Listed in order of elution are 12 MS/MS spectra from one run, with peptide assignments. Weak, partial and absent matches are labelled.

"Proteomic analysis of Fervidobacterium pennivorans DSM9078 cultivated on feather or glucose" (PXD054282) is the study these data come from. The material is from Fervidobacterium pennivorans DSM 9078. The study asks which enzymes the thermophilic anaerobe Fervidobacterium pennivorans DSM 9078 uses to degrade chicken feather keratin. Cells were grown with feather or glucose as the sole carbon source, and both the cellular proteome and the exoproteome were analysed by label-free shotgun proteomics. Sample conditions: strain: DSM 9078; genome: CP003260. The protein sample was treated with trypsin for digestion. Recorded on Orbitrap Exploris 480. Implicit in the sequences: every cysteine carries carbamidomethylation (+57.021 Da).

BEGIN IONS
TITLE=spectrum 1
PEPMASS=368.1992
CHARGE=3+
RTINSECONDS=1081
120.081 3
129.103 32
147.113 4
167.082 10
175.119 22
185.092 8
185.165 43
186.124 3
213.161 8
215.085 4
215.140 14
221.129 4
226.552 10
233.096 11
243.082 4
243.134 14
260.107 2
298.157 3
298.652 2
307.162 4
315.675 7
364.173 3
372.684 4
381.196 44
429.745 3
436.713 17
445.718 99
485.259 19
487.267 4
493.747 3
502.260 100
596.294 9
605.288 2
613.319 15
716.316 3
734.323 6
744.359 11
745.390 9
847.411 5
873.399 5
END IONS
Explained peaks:
- 175.119: y1 +R
- 315.675: y5++
- 381.196: y6++ +M
- 445.718: y7++ +E
- 502.260: y8++ +L
- 213.161: b2 +VL
- 485.259: y4-NH3
- 243.134: y4-NH3++
- 613.319: y5-NH3
- 307.162: y5-NH3++
- 744.359: y6-NH3
- 372.684: y6-NH3++
- 873.399: y7-NH3
- 436.713: y7-H2O++
- 493.747: y8-NH3++
- 185.165: a2
- 260.107: internal-MQ
Potential peptides:
#1 VLEMQGNRR	strong
Mods: none
Calculated mass: 1101.5713 Da
Cleavages seen: 5 of 8
Taxon: Fervidobacterium pennivorans
Order not fixed by the main ion series: Q5-R8

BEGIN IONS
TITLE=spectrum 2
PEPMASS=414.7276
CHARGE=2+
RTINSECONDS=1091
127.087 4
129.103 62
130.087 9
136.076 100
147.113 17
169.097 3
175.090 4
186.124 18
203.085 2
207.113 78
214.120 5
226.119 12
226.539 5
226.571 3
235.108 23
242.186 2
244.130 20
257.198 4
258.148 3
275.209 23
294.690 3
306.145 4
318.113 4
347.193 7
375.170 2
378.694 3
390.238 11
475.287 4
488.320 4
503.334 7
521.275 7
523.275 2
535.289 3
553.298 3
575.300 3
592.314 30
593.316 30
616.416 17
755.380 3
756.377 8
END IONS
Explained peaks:
- 147.113: y1 +K
- 347.193: y3 +AE
- 553.298: b5
- 129.103: y1-H2O
- 130.087: y1-NH3
- 258.148: y2-H2O
- 535.289: b5-H2O
Potential peptides:
#1 [Gln->pyro-Glu]-QKEIAEK	weak

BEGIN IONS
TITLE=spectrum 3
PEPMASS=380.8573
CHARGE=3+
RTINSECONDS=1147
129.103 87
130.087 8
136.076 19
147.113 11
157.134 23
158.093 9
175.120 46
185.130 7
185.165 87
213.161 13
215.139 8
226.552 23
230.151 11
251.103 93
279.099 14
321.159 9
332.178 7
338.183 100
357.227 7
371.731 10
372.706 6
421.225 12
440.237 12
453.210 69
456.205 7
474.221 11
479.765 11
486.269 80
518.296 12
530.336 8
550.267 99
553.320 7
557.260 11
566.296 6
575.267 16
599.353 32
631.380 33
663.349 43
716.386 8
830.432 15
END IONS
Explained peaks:
- 175.120: y1 +R
- 338.183: y2 +Y
- 453.210: y3 +D
- 566.296: y4 +I
- 456.205: y7++ +EDT
- 230.151: b2 +TK
- 474.221: b4 +ED
- 575.267: b5 +T
- 158.093: y1-NH3
- 321.159: y2-NH3
- 557.260: b5-H2O
- 136.076: immonium Y
Potential peptides:
#1 TKEDTIDYR	strong
Mods: none
Calculated mass: 1139.5459 Da
Cleavages seen: 6 of 8
Taxon: Fervidobacterium pennivorans
Order not fixed by the main ion series: T1-K2, E3-D4
Probably co-isolated: AIKNYLHQR/3 at m/z 381.55, with b2 185.130, y3 440.237, y4 553.320, y5 716.386, y6 830.432

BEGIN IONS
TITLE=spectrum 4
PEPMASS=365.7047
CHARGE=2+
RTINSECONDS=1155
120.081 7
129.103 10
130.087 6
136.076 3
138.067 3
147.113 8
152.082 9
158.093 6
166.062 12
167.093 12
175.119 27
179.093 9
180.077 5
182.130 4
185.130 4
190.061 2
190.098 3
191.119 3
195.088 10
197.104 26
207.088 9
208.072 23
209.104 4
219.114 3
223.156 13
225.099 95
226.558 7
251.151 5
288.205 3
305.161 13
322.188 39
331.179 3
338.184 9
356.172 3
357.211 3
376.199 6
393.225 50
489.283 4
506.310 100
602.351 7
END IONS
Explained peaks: nothing assigned
Potential peptides: unidentified

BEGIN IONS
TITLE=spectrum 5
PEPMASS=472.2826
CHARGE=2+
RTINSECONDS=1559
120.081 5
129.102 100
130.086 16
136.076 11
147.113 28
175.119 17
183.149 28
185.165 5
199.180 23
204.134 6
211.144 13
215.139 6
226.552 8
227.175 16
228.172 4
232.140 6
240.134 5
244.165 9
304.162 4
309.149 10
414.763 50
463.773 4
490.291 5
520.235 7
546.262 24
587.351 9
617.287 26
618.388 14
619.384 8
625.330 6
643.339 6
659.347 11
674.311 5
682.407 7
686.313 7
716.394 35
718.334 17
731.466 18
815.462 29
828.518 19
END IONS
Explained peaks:
- 175.119: y1 +R
- 587.351: y5
- 716.394: y6 +E
- 815.462: y7 +V
- 228.172: b2 +KV
- 211.144: b2-NH3
- 463.773: precursor-NH3++
Potential peptides:
#1 KVEDIALR	strong
Mods: none
Calculated mass: 942.5498 Da
Cleavages seen: 4 of 7
Taxon: Fervidobacterium pennivorans
Order not fixed by the main ion series: D4-L7

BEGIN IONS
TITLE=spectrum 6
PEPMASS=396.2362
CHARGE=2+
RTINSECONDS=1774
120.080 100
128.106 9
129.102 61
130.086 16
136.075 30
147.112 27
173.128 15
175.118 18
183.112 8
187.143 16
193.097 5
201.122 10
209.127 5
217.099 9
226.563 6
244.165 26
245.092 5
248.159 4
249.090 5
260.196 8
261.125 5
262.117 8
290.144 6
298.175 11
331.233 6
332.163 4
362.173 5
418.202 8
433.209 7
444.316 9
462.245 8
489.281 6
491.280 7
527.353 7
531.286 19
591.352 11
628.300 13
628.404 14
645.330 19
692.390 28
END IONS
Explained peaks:
- 147.112: y1 +K
- 260.196: y2 +I
- 331.233: y3 +A
- 444.316: y4 +L
- 591.352: y5 +M[Oxidation]
- 201.122: b2 +VT
- 129.102: y1-H2O
- 130.086: y1-NH3
- 527.353: y5-CH4SO
- 628.404: y6-CH4SO
- 183.112: b2-H2O
- 173.128: a2
- 332.163: internal-M[Oxidation]LA
- 362.173: internal-TM[Oxidation]L
- 433.209: internal-TM[Oxidation]LA
Potential peptides:
#1 VTM[Oxidation]LAIK	strong
Mods: oxidation on M3
Calculated mass: 790.4623 Da
Cleavages seen: 5 of 6
Taxon: Fervidobacterium pennivorans
Order not fixed by the main ion series: V1-T2

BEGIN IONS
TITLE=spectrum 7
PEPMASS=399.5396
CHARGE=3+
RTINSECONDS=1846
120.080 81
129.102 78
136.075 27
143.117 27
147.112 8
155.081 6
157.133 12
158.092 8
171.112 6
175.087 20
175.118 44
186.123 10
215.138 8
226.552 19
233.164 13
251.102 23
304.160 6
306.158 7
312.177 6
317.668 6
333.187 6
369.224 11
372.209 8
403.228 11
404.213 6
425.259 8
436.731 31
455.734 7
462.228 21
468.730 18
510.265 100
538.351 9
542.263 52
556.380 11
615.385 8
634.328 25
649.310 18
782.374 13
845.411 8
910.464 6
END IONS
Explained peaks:
- 175.118: y1 +R
- 403.228: y3 +LD
- 404.213: y6++ +M[Oxidation]TR
- 468.730: y7++ +E
- 542.263: y8++ +F
- 158.092: y1-NH3
- 372.209: y6-CH4SO++
- 436.731: y7-CH4SO++
- 510.265: y8-CH4SO++
- 233.164: a2
- 120.080: immonium F
Potential peptides:
#1 IFEM[Oxidation]TRLDR	moderate

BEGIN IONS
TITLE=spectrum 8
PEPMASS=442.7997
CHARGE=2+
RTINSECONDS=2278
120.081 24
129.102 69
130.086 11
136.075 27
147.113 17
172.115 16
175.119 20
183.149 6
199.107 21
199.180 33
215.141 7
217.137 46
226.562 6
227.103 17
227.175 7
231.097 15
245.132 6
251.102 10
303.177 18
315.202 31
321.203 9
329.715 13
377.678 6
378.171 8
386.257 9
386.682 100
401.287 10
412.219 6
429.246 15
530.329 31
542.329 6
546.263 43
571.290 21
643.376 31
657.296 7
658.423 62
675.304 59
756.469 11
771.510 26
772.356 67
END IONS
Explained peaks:
- 175.119: y1 +R
- 401.287: y3 +LL
- 530.329: y4 +E
- 658.423: y5 +K
- 329.715: y5++
- 771.510: y6 +L
- 386.257: y6++
- 227.175: b2 +IL
- 321.203: y5-NH3++
- 199.180: a2
Potential peptides:
#1 ILKELLR	strong
Mods: none
Calculated mass: 883.5855 Da
Cleavages seen: 5 of 6
Taxon: Fervidobacterium pennivorans
Order not fixed by the main ion series: none

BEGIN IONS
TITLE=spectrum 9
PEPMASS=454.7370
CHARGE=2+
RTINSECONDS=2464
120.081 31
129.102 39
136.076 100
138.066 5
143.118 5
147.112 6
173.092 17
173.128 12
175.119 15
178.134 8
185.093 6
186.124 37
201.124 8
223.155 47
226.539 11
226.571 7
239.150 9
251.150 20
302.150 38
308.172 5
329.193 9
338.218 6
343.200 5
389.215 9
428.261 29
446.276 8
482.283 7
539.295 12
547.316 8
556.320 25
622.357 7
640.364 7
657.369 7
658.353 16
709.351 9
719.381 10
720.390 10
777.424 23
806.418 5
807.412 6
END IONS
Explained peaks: nothing assigned
Potential peptides: none found

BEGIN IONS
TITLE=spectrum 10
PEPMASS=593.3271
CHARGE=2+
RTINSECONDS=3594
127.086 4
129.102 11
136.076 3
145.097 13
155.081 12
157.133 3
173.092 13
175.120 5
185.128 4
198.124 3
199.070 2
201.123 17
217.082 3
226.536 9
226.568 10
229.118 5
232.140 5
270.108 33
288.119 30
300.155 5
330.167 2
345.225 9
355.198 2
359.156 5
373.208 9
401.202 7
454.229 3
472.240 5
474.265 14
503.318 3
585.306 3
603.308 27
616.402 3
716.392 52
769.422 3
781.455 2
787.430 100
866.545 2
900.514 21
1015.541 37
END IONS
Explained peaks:
- 175.120: y1 +R
- 603.308: y5
- 201.123: b2 +TV
- 769.422: b8
- 585.306: y5-H2O
Potential peptides:
#1 TVSVPVGEELR	weak
Probably co-isolated: ATDIALEELGR/2 at m/z 594.32, with b2 173.092, y2 232.140, b3 288.119, y3 345.225, b4 401.202, b5 472.240, y4 474.265, y6 716.392, y7 787.430, y8 900.514, y9 1015.541

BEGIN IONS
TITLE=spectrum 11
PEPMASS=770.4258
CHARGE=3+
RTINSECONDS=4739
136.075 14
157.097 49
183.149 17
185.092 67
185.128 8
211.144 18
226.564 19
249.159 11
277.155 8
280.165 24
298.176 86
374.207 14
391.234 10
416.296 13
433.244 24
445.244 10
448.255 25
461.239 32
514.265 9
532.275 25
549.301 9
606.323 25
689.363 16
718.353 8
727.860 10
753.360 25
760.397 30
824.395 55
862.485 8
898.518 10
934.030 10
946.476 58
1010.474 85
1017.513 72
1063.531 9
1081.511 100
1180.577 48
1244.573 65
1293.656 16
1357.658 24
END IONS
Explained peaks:
- 416.296: y3 +IRK
- 898.518: y17++
- 934.030: y18++ +A
- 185.128: b2 +IA
- 391.234: y7-NH3++
Potential peptides:
#1 IAEEAGAVAVMALERVPADIRK	weak
Probably co-isolated: SPLYAWAM[Oxidation]GTGPFK/2 at m/z 771.38, with b2 185.092, b3 298.176, y4 448.255, b4 461.239, b5 532.275, y5 549.301, y6 606.323, b6 718.353, y7 753.360, y8 824.395, y9 1010.474, y10 1081.511, y11 1244.573, y12 1357.658

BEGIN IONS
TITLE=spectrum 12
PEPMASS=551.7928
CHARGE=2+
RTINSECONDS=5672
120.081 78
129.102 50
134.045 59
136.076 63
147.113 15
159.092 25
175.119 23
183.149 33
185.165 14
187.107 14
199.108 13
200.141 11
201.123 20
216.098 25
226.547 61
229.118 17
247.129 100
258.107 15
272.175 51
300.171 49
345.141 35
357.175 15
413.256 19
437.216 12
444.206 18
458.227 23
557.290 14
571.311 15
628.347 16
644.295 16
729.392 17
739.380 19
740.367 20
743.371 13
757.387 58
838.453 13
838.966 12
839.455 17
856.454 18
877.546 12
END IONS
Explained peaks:
- 147.113: y1 +K
- 743.371: b7
- 129.102: y1-H2O
Potential peptides:
#1 ERIEAGSVNK	very weak